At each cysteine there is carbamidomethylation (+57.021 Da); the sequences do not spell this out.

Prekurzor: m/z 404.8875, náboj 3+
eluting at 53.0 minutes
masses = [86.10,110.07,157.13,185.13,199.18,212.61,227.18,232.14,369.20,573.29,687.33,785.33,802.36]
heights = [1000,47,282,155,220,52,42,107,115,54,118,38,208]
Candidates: {"ILALDNGFHGR": "99%"}
Modifications: none
Molecular formula: C54H85N17O15
Precursor mass error: -0.4 ppm
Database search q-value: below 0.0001
Observed mass: 1211.641 Da
Residues the ladder does not order: A3-L4, G7-F8, G10-R11
Fragment assignments:
- imm L/I, 86.10
- imm H, 110.07
- internal LA-28, 157.13
- internal LA, 185.13
- a2, 199.18
- b2, 227.18
- y2, 232.14
- y3, 369.20
- y5, 573.29
- y6, 687.33
- y7-17, 785.33
- y7, 802.36

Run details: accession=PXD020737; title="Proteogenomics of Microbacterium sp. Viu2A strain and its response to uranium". The sample was prepared from Microbacterium sp. Recorded for this sample: strain: Viu2A. The protease here was trypsin. For these measurements the instrument was Q Exactive HF.